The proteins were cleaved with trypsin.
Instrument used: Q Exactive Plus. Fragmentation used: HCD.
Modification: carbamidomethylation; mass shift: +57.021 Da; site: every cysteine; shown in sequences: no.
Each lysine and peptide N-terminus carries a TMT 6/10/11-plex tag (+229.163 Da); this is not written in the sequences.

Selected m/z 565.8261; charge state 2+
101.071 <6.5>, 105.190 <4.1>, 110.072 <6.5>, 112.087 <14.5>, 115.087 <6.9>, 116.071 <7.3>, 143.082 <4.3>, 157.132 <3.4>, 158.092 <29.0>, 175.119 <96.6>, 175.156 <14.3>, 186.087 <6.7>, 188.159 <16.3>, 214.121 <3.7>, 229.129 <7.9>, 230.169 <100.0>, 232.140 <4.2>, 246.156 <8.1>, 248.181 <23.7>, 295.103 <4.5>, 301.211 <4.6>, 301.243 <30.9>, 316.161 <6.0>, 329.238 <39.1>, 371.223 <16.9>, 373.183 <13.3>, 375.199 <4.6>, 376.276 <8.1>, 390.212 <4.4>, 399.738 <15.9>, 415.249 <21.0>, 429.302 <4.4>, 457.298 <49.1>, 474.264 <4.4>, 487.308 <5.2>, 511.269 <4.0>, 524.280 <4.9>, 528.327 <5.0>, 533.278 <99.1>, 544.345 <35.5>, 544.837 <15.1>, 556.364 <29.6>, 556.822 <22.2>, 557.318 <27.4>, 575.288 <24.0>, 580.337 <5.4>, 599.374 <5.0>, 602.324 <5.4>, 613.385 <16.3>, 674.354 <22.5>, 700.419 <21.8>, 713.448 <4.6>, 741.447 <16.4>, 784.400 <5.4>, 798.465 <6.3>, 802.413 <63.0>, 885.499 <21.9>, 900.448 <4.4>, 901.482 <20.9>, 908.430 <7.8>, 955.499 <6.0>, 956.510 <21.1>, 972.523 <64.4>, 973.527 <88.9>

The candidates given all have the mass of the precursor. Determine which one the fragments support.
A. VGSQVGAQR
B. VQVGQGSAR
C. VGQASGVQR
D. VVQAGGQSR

Which one? B, VQVGQGSAR. Series b and y, matched ions: 4 for A, 13 for B, 3 for C and 7 for D.

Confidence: 0.99
Identified fragments: imm. Q (101.071), imm. R-NH3 (112.087), y1-NH3 (158.092), y1 (175.119), GQ internal (186.087), y2-NH3 (229.129), tag ion (230.169), y2 (246.156), a1 (301.243), y3-NH3 (316.161), b1 (329.238), y4-NH3 (373.183), y4 (390.212), a2 (429.302), b2 (457.298), b3 (556.364), prec-H2O++ (556.822), prec-NH3++ (557.318), y6 (575.288), b4 (613.385), y7 (674.354), a5 (713.448), b5 (741.447), y8-H2O (784.400), b6 (798.465), y8 (802.413), b7 (885.499)